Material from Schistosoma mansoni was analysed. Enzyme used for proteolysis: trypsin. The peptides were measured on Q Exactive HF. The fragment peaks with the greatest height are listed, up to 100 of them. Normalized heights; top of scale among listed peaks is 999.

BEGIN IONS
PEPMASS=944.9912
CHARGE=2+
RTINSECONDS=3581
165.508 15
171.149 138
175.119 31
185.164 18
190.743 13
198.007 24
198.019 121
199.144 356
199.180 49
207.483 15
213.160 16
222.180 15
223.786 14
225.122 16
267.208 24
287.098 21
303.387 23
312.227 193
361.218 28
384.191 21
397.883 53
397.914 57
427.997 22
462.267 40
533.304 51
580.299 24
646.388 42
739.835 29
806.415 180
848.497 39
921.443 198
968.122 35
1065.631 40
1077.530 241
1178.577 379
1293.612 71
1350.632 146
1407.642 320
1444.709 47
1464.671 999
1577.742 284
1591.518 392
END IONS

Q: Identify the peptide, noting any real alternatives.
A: VVILGGGDTGVDC[Carbamidomethyl]IATSVR
Conf.: 0.99
Next best: none

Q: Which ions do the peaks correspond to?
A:
| m/z | ion |
|---|---|
| 1464.671 | y(15) |
| 1178.577 | y(11) |
| 199.144 | b(2) |
| 1407.642 | y(14) |
| 1577.742 | y(16) |
| 1077.530 | y(10) |
| 921.443 | y(8) |
| 312.227 | b(3) |
| 806.415 | y(7) |
| 1350.632 | y(13) |
| 171.149 | a(2) |
| 1293.612 | y(12) |
| 533.304 | y(5) |
| 646.388 | y(6) |
| 462.267 | y(4) |
| 175.119 | y(1) |
| 361.218 | y(3) |
| 287.098 | internal-GGGD |
| 185.164 | internal-VI-CO |
| 213.160 | internal-VI |

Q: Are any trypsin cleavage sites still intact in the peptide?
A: No missed cleavages.

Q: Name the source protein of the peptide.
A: glutamate synthase (NADH) (A0A3Q0KL96), residues 1946 to 1964; it is shared, with other genes numbering 1.

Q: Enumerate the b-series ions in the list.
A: b2 and b3.

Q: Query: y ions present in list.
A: y1, y3, y4, y5, y6, y7, y8, y10, y11, y12, y13, y14, y15 and y16.